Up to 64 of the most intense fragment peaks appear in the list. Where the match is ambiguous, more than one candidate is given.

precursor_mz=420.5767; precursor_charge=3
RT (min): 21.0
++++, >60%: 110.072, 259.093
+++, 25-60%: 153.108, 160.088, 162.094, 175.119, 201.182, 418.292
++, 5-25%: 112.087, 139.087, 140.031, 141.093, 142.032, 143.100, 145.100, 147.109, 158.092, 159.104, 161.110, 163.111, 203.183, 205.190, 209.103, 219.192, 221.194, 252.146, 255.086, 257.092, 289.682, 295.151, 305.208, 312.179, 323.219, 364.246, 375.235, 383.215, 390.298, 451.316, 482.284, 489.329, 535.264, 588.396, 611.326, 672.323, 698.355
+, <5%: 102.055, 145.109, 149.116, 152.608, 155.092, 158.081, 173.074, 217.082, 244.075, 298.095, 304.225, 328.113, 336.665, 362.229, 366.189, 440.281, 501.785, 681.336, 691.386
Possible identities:
#1 (itraq8)-IAVHC(cam)TVR: high
Mods: an iTRAQ 8-plex tag on the N-terminus and carbamidomethylation on C5
Monoisotopic mass: 1258.7123 Da
Error: -3.2 ppm
Matched intensity: 31%
Bonds covered: 6 of 7
Organism: Homo sapiens
Residues whose order the peaks leave open: T6-V7
Assigned peaks: immonium H (110.072), immonium R-NH3 (112.087), y1-NH3 (158.092), y1 (175.119), y5(2+) (336.665), y3 (375.235), a1 (390.298), b1 (418.292), b2 (489.329), y4 (535.264), b3 (588.396), y5 (672.323)

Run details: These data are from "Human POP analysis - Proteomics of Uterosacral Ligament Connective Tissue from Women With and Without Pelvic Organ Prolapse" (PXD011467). The specimen is from Homo sapiens. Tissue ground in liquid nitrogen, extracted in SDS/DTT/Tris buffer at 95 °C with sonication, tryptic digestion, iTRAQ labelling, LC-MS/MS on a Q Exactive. The digestion used trypsin. Instrument | Q Exactive.